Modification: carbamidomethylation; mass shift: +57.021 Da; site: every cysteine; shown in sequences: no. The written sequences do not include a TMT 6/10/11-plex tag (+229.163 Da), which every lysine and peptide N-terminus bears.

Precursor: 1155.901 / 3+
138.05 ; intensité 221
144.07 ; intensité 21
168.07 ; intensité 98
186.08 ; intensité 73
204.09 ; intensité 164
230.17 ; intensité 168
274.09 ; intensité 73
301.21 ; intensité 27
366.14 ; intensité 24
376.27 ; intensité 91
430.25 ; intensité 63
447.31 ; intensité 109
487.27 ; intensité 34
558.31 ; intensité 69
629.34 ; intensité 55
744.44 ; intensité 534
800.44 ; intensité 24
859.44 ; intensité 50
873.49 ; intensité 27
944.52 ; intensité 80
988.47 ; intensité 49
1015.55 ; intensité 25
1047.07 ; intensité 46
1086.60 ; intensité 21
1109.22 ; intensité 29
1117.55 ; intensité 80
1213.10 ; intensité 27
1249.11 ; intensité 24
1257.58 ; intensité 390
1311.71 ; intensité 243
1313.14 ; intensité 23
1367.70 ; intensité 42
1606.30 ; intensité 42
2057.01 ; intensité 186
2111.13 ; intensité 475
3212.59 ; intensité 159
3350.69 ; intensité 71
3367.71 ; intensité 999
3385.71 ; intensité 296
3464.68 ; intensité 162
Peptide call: AEGAATEEEGTPKES(+79.97)EPQAAAEPAEAK 65%; else AEGAATEEEGT(+79.97)PKESEPQAAAEPAEAK 30%
The site of the modification is ambiguous.
Protein: Brain acid soluble protein 1 (BASP1, P80723); Position in protein: 26-52; Protein's organism: Homo sapiens
Assigned peaks, taking the likeliest candidate:
whole tag	230.17
b1	301.21
y1	376.27
b2	430.25
y2	447.31
b3	487.27
b4	558.31
b5	629.34
y5	744.44
b7	859.44
y6	873.49
y7	944.52
b8	988.47
y16-98^2	1047.07
y9	1086.60
b11-18	1257.58
y11	1311.71
b16-98	2057.01

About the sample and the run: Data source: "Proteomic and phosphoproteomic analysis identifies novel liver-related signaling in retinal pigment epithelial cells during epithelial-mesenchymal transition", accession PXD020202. Sample organism: Homo sapiens. The sample: strain: hiPSC-derived retinal pigment epithelium (from IMR-90 fibroblast iPSCs); material: cells. Proteolysis: trypsin. MS/MS acquired on Q Exactive. Processing: isotope clusters collapsed and converted to charge 1; other peaks left as measured.